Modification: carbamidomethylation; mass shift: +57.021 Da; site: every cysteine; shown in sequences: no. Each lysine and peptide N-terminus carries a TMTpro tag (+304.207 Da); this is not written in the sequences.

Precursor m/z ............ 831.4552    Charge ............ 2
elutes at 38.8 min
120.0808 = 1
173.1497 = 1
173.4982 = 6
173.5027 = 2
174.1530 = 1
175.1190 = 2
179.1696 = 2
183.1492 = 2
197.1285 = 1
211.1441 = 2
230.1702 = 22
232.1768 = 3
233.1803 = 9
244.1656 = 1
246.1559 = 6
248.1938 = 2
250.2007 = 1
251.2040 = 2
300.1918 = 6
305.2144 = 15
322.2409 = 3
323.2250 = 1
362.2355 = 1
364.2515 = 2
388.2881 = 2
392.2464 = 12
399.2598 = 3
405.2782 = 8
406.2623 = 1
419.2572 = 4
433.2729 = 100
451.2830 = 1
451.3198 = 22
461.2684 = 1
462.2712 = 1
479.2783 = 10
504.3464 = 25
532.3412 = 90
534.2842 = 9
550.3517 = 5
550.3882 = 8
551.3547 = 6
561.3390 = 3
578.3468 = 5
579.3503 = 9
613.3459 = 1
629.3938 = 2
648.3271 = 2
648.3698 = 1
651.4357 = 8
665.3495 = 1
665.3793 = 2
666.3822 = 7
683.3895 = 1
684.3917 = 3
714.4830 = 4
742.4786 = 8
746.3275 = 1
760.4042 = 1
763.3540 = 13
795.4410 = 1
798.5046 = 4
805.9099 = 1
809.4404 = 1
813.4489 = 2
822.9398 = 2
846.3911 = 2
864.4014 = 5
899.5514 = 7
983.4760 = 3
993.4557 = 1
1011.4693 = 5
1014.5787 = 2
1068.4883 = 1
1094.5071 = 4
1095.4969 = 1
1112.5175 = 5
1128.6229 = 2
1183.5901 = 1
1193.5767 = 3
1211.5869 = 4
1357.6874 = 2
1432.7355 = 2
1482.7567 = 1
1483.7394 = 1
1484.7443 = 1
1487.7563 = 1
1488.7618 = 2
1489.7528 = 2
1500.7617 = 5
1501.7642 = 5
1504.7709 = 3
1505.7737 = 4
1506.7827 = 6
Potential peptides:
1. NDNDTFTVK - near certain, 99%
Molecular formula: C60[13C]14H118N14[15N]4O24
Theoretical neutral mass: 1660.8917 Da
Error: +2.5 ppm
Explained intensity: 24%
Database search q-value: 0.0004
Fragment annotation:
- 120.0808: imm F
- 305.2144: tag ion
- 419.2572: b1
- 451.3198: y1
- 534.2842: b2
- 550.3882: y2
- 648.3271: b3
- 651.4357: y3
- 746.3275: b4-NH3
- 763.3540: b4
- 798.5046: y4
- 822.9398: precursor-NH3++
- 846.3911: b5-H2O
- 864.4014: b5
- 899.5514: y5
- 983.4760: a6
- 993.4557: b6-H2O
- 1011.4693: b6
- 1014.5787: y6
- 1094.5071: b7-H2O
- 1095.4969: b7-NH3
- 1112.5175: b7
- 1128.6229: y7
- 1183.5901: a8
- 1193.5767: b8-H2O
- 1211.5869: b8

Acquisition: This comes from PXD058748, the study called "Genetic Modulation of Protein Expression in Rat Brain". Species of origin: Rattus norvegicus. Conditions of this sample: material: whole brain. Cleavage enzyme: trypsin. Data were collected with HCD fragmentation on Orbitrap Fusion.